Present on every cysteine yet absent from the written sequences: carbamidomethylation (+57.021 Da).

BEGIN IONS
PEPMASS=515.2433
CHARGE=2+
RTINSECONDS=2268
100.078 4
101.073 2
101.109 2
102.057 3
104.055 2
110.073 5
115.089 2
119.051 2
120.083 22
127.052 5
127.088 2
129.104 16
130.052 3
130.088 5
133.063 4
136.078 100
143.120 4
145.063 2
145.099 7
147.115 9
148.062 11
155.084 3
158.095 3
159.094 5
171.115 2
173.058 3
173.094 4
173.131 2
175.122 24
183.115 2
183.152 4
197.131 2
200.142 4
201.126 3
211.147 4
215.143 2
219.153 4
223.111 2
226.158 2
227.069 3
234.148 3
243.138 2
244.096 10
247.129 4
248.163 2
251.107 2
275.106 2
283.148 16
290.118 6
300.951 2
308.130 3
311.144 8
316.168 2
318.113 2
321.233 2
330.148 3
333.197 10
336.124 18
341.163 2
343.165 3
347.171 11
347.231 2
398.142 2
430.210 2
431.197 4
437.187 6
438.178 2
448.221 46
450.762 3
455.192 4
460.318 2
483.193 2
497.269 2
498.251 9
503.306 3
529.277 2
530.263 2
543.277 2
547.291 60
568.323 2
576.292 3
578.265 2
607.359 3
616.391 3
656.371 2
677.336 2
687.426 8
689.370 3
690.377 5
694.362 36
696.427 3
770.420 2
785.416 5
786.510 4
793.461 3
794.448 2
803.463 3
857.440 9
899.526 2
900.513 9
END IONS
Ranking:
1) GDYFVTGDR: almost certain
PTMs: none
Elemental formula: C45H64N12O16
Monoisotopic mass: 1028.4563 Da
Precursor mass error: +15.3 ppm
Stretches of unproven order: G1-D2, G7-D8
Labelled peaks: 120.083 immonium F; 136.078 immonium Y; 145.063 a2; 158.095 y1-NH3; 173.058 b2; 173.131 int. VT-CO; 175.122 y1; 183.115 int. VT-H2O; 201.126 int. VT; 283.148 int. YF-CO; 308.130 a3; 311.144 int. YF; 318.113 b3-H2O; 330.148 y3-NH3; 336.124 b3; 347.171 y3; 430.210 y4-H2O; 431.197 y4-NH3; 448.221 y4; 483.193 b4; 529.277 y5-H2O; 530.263 y5-NH3; 547.291 y5; 677.336 y6-NH3; 694.362 y6
Probably co-isolated: ATSYM[Oxidation]ILSK, charge 2, m/z 515.28; its peaks: 147.115 y1; 173.094 b2; 234.148 y2; 347.231 y3; 460.318 y4; 607.359 y5; 770.420 y6

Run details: The protein sample was treated with trypsin for digestion. The measurements used Q Exactive HF-X as the mass spectrometer and HCD for fragmentation.